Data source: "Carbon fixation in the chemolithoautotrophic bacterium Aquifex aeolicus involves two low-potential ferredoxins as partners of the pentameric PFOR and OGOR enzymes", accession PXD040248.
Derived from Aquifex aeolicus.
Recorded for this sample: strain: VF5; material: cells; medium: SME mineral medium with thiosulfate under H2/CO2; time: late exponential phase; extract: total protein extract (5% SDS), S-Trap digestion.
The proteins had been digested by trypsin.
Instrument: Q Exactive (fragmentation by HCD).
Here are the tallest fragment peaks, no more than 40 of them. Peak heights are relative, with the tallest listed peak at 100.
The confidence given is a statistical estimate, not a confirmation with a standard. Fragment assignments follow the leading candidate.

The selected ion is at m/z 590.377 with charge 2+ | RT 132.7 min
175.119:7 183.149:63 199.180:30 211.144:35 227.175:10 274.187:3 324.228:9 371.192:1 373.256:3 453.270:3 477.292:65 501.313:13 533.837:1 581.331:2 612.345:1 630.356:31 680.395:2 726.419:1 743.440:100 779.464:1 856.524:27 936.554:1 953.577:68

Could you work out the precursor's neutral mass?
Mass (neutral) 1178.739 Da, computed as (m/z − 1.00728) × 2.

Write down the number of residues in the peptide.
Its length is 10 residues.

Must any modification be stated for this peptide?
No modification to report.

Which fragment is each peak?
175.119: y1+ +R
274.187: y2+ +V
373.256: y3+ +V
501.313: y4+ +Q
630.356: y5+ +E
743.440: y6+ +L
856.524: y7+ +I
953.577: y8+ +P
477.292: y8++
533.837: y9++ +L
227.175: b2+ +LL
324.228: b3+ +P
612.345: y5-H2O+
726.419: y6-NH3+
936.554: y8-NH3+
199.180: a2+
183.149: int LP-CO
211.144: int LP
371.192: int LEQ
453.270: int PILE
581.331: int PILEQ
680.395: int PILEQV

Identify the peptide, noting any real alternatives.
LLPILEQVVR
Posterior probability: 99%

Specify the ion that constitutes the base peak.
That peak, m/z 743.440, is y6+: the last 6 residues (LEQVVR), charge 1+.

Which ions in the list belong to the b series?
b2 and b3.